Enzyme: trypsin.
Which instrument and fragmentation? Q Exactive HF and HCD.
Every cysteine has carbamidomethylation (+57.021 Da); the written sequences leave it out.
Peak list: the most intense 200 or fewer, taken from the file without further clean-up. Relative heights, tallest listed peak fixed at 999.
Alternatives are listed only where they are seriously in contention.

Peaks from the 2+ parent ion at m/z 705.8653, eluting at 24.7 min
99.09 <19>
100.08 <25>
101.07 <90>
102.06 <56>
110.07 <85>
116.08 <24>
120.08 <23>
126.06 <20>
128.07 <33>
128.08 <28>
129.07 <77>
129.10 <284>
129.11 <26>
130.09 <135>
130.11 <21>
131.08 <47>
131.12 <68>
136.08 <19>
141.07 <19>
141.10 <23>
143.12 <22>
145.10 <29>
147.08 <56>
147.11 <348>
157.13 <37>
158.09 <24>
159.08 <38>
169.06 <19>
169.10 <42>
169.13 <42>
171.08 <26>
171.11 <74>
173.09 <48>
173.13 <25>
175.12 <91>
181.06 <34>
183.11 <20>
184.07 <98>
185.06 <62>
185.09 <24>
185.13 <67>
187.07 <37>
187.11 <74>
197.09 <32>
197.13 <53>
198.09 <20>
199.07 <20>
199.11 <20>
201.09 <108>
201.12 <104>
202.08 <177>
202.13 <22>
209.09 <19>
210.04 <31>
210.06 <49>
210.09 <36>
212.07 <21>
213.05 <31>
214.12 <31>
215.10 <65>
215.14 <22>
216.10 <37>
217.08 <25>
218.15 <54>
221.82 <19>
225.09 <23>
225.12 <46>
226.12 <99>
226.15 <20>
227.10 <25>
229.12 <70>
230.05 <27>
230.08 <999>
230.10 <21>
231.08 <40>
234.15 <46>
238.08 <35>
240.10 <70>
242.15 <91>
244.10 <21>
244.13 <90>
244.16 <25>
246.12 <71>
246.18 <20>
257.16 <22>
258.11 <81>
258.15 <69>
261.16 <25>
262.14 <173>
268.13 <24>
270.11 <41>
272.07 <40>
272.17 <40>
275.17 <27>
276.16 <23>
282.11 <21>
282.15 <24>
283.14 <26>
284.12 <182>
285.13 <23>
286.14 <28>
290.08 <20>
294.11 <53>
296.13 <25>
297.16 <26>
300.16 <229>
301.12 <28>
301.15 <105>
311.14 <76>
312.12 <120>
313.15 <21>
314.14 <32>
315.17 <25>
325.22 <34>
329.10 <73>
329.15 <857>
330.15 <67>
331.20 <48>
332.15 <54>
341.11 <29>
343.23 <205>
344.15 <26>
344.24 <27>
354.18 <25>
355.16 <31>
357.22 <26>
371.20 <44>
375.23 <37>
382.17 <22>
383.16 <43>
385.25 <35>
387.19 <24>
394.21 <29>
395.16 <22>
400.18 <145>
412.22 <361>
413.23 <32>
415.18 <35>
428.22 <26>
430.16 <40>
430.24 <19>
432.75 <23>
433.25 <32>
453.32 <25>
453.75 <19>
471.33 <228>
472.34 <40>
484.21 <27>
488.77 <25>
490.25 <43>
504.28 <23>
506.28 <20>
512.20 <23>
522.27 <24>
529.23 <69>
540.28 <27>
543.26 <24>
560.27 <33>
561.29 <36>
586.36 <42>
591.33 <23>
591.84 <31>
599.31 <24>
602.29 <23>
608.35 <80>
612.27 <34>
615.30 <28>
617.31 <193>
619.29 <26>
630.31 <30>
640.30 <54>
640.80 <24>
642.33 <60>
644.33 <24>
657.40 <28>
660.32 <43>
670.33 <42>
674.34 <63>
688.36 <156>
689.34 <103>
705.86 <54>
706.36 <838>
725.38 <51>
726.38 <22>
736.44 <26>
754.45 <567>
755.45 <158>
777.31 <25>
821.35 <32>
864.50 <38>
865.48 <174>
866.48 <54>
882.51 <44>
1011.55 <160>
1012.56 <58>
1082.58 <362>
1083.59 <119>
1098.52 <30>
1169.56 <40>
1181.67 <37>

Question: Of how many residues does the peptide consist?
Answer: Length: 13 residues.

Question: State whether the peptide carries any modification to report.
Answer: Modifications to report: none.

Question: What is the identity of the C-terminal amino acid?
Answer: Lysine, written K.

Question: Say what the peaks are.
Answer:
147.11 → y1
246.18 → y2
343.23 → y3
471.33 → y4
586.36 → y5
657.40 → y6
754.45 → y7
882.51 → y8
1011.55 → y9
506.28 → y9^2
1082.58 → y10
591.33 → y11^2
230.08 → b2
329.15 → b3
400.18 → b4
529.23 → b5
129.10 → y1-H2O
130.09 → y1-NH3
325.22 → y3-H2O
453.32 → y4-H2O
736.44 → y7-H2O
864.50 → y8-H2O
865.48 → y8-NH3
432.75 → y8-H2O^2
433.25 → y8-NH3^2
212.07 → b2-H2O
213.05 → b2-NH3
311.14 → b3-H2O
312.12 → b3-NH3
382.17 → b4-H2O
383.16 → b4-NH3
512.20 → b5-NH3
202.08 → a2
301.15 → a3
141.10 → int PA-CO
143.12 → int VA-CO
159.08 → int AD-CO
169.10 → int PA
169.13 → int PV-CO
171.11 → int VA
173.09 → int AE-CO
187.07 → int AD
187.11 → int DV-CO
197.13 → int PV
201.09 → int AE
215.10 → int DV
226.12 → int QP
226.15 → int KP
240.10 → int EQ-H2O
244.13 → int DK
258.11 → int EQ
284.12 → int PAD
286.14 → int DVA
297.16 → int QPA
300.16 → int VAE
315.17 → int ADK
355.16 → int EQP
412.22 → int PADK
415.18 → int DVAE
428.22 → int VAEQ
101.07 → immonium Q
102.06 → immonium E
130.11 → y1-H2O isotope
231.08 → b2 isotope
285.13 → int PAD isotope
344.24 → y3 isotope
413.23 → int PADK isotope
472.34 → y4 isotope
591.84 → y11^2 isotope
755.45 → y7 isotope
866.48 → y8-NH3 isotope
1012.56 → y9 isotope
1083.59 → y10 isotope

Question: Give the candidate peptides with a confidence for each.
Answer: NDVAEQPADKPVK (0.99)

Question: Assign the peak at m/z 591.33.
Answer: It is y11^2 at m/z 591.33: the last 11 residues (VAEQPADKPVK), charge 2+.

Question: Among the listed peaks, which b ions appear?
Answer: b2, b3, b4 and b5.